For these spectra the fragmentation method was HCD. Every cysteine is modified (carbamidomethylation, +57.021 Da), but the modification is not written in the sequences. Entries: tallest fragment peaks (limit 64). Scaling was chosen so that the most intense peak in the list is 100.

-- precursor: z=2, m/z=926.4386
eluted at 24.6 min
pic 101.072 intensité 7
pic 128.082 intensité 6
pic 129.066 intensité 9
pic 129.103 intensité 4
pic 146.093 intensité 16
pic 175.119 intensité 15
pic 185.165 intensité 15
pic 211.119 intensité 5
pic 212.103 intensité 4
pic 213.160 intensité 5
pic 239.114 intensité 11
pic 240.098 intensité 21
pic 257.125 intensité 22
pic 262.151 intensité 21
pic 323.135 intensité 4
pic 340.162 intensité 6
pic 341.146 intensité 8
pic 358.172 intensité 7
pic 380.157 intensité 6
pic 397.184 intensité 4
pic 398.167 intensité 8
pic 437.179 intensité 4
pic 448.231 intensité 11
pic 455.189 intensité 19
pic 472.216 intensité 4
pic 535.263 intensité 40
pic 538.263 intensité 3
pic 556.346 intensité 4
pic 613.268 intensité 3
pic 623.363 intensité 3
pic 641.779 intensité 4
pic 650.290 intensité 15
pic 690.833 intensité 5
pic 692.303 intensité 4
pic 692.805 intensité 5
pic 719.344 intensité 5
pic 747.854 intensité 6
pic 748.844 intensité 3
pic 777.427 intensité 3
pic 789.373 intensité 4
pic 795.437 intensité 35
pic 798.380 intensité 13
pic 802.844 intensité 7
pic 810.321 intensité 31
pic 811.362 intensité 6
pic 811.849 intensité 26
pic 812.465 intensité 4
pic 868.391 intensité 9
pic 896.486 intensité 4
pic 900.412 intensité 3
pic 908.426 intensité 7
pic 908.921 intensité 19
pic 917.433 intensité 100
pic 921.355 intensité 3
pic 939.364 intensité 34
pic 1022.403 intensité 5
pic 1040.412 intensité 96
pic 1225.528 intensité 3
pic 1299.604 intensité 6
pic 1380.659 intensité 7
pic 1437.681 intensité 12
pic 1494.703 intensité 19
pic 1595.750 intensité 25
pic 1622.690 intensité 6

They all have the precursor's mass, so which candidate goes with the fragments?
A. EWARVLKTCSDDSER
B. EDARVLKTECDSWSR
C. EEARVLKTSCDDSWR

B, sequence EDARVLKTECDSWSR.

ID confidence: near certain
Peak assignments: 175.119 y1; 185.165 internal VL-CO; 213.160 internal VL; 262.151 y2; 448.231 y3; 455.189 b4-NH3; 472.216 b4; 535.263 y4; 650.290 y5; 690.833 y11++; 795.437 b7-NH3; 810.321 y6; 812.465 b7; 896.486 b8-NH3; 917.433 precursor-H2O++; 921.355 y7-H2O; 939.364 y7; 1022.403 y8-H2O; 1040.412 y8; 1299.604 b11-H2O; 1380.659 y11